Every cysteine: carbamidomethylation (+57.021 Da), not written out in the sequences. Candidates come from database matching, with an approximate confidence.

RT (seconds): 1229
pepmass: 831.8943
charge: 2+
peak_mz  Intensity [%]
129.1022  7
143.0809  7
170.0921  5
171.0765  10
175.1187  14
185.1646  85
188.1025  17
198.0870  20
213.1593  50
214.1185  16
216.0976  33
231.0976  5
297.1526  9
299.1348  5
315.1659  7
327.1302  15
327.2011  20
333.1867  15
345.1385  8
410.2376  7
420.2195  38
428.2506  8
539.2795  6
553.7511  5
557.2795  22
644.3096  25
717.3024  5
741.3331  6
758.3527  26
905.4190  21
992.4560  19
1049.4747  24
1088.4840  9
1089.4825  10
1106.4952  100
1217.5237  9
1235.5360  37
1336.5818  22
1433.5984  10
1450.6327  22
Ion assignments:
ion	m/z
y1+ +R	175.1187
y3+ +GT	333.1867
y4+ +S	420.2195
y5+ +H	557.2795
y6+ +S	644.3096
y7+ +N	758.3527
y9+ +SF	992.4560
y10+ +G	1049.4747
y11++ +G	553.7511
y12+ +E	1235.5360
y13+ +T	1336.5818
y14+ +N	1450.6327
b2+ +IV	213.1593
b3+ +N	327.2011
b4+ +T	428.2506
b11+	1106.4952
y12-H2O+	1217.5237
y14-NH3+	1433.5984
y14-NH3++	717.3024
b4-H2O+	410.2376
b5-H2O+	539.2795
b8-NH3+	741.3331
b11-NH3+	1089.4825
a2+	185.1646
internal NT-CO	188.1025
internal NT-H2O	198.0870
internal VN	214.1185
internal NT	216.0976
internal TE	231.0976
internal VNT-H2O	297.1526
internal VNT	315.1659
internal NTE-H2O	327.1302
internal NTE	345.1385
Top candidate: IVNTEGGSFNSHSGTR, probability 0.99
Modified residues: none; Chemical formula: C68H107N23O26; Error: -1.0 ppm; Bonds covered: 12 of 15; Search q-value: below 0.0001; Protein: Metalloprotease PmbA (tldE, B4EX41); Protein positions: 156-171; Taxon: Proteus mirabilis; Observed mass: 1661.774 Da

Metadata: The study covers Candida albicans and Proteus mirabilis HI4320. Experimental condition: strain: HI4320; medium: KBM cell culture medium; treatment: none (unconditioned medium); time: 5 h. Proteins were digested with trypsin. Spectra were acquired on Q Exactive HF.